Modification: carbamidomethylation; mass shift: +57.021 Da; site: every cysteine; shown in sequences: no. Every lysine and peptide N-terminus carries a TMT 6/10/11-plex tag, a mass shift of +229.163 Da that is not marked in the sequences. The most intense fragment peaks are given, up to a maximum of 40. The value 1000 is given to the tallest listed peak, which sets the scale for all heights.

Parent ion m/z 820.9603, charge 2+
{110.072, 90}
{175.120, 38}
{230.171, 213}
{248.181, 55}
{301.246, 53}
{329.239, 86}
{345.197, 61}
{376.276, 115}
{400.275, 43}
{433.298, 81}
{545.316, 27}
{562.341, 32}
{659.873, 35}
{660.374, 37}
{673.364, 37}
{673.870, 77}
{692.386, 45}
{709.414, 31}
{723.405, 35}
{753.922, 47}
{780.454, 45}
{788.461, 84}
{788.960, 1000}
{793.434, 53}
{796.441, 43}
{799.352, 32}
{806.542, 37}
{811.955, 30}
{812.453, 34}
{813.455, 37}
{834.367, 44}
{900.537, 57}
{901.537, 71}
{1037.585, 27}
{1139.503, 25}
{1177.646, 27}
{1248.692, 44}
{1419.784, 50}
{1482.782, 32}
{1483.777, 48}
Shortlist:
- VAGM[Oxidation]LQSFEGK (prob. 0.99)
Monoisotopic mass: 1639.9009 Da
Backbone bonds with an ion: 8 of 10
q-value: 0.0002
Protein: NADH-ubiquinone oxidoreductase 75 kDa subunit, mitochondrial (Ndufs1, Q66HF1)
Location: 326-336
Residues whose order the peaks leave open: G3-M4, L5-Q6
Peak assignments:
  376.276 y1
  433.298 y2
  562.341 y3
  709.414 y4
  796.441 y5
  1037.585 y7
  329.239 b1
  400.275 b2
  545.316 y3-17
  692.386 y4-17
  1177.646 y9-64
  301.246 a1
  788.960 parent-64(2+)
  811.955 parent-18(2+)
  812.453 parent-17(2+)
  230.171 whole tag

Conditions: The sample was prepared from Rattus norvegicus. Recorded for this sample: material: adenohypophysis; multiplexed conditions: negative control and GnRH (gonadorelin) treated. Digest: trypsin. The instrument was Q Exactive HF, and the fragmentation method was HCD.